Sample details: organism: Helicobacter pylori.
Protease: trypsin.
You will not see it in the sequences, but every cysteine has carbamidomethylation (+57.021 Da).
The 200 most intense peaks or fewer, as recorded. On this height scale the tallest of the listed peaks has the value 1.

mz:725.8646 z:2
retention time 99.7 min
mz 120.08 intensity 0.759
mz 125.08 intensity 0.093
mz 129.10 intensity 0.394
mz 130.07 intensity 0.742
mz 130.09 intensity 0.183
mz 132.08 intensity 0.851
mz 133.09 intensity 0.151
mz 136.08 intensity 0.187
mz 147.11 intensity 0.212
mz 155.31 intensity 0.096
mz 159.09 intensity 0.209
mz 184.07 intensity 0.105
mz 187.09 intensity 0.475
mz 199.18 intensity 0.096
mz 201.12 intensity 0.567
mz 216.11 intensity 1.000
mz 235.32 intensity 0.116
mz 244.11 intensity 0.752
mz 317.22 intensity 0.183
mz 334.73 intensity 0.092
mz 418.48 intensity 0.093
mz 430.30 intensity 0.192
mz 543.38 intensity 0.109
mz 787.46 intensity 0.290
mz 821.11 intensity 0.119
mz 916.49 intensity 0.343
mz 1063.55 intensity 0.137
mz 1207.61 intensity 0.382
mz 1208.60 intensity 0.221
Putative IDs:
- GWGSFEDELLGLK 0.99
Modified residues: none | Molecular formula: C67H99N15O21 | Observed mass: 1449.715 Da | Stretches of unproven order: G1-W2, G3-S4, D7-E8, G11-L12
Peak annotations: 120.08 -> immonium F, 129.10 -> y1-18, 130.09 -> y1-17, 147.11 -> y1, 159.09 -> immonium W, 216.11 -> a2, 244.11 -> b2, 317.22 -> y3, 430.30 -> y4, 543.38 -> y5, 787.46 -> y7, 916.49 -> y8, 1063.55 -> y9, 1207.61 -> y11, 1208.60 -> y11 13C